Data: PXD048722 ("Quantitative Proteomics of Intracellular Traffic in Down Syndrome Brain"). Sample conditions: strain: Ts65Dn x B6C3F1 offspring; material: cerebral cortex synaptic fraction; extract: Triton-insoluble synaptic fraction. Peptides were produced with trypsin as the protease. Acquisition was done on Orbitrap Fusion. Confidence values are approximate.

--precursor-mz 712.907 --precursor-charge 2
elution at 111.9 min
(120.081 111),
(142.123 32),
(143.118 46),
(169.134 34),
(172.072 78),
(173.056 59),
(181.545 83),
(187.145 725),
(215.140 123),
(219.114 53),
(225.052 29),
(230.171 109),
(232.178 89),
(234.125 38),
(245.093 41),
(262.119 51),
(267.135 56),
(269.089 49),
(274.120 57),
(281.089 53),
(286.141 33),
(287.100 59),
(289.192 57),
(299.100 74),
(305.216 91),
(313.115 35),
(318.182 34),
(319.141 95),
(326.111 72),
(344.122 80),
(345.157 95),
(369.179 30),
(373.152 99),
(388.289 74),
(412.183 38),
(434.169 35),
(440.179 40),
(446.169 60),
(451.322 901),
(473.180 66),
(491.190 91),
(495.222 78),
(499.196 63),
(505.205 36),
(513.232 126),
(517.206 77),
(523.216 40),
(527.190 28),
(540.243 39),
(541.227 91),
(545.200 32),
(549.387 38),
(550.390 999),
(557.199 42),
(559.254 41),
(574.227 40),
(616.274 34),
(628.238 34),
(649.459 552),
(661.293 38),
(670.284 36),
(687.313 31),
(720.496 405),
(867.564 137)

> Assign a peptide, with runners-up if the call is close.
{"TIGDGNFAVVK(+304.21)": 0.99}

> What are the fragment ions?
120.081 imm(F) | 172.072 internal GN | 173.056 internal GD | 187.145 a2 | 215.140 b2 | 219.114 internal FA | 234.125 internal NF-CO | 262.119 internal NF | 286.141 internal IGD | 287.100 internal DGN | 305.216 tag ion | 318.182 internal FAV | 319.141 internal GNF | 344.122 internal GDGN | 369.179 b4-H2O | 434.169 internal DGNF | 451.322 y1 | 540.243 b6-H2O | 541.227 b6-NH3 | 550.390 y2 | 649.459 y3 | 687.313 b7-H2O | 720.496 y4 | 867.564 y5

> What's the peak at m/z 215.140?
m/z 215.140 = b2; the first 2 residues (TI), charge 1+.

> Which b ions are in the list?
b2.

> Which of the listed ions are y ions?
y1, y2, y3, y4 and y5.

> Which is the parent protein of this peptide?
Serine/threonine-protein kinase DCLK1 (Dclk1, Q9JLM8), residues 411 to 421.